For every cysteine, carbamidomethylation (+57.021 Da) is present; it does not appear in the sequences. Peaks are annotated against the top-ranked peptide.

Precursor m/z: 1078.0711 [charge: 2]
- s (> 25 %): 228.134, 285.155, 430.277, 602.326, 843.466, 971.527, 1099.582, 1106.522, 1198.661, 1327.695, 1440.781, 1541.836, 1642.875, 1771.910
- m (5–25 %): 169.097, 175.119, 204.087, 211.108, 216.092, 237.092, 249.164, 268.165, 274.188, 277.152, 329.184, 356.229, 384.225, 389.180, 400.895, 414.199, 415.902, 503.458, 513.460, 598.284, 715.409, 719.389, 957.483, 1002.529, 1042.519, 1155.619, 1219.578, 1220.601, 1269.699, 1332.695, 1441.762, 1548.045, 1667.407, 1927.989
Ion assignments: 175.119: y1, 274.188: y2, 430.277: y4, 602.326: y6, 715.409: y7, 843.466: y8, 971.527: y9, 1099.582: y10, 1198.661: y11, 1327.695: y12, 1440.781: y13, 1541.836: y14, 1642.875: y15, 1771.910: y16, 1927.989: y18, 228.134: b2, 285.155: b3, 384.225: b4, 957.483: b9, 356.229: y3-NH3, 211.108: b2-NH3, 414.199: int. QGVE
Best match: VQGVETTLEVQQQLGDGVVR [99%]
Precursor mass error: -0.2 ppm
Matched intensity: 72%
Backbone bonds with an ion: 16 of 19
Protein's organism: Pseudomonas aeruginosa
Measured neutral mass: 2154.128 Da
Order not fixed by the main ion series: V1-Q2, G15-D16, G17-V18

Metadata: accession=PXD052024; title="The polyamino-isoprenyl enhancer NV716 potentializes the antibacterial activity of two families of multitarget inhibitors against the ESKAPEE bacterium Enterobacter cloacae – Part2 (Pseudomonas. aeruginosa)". Species of origin: Pseudomonas aeruginosa BWHPSA046. Target proteins of the cyclophostin/cyclipostin analog inhibitor probe CyC32yne were captured from a total lysate of Pseudomonas aeruginosa PAO1 by click-chemistry activity-based protein profiling. Probe-treated lysate was compared with a DMSO control lysate by label-free proteomics. Experimental condition: strain: PAO1; material: total cell lysate; extract: streptavidin enrichment of desthiobiotin-clicked proteins. For digestion, trypsin was used. Instrument = Q Exactive Plus. Where isotope peaks gave a fragment's charge, it was converted to its singly charged m/z.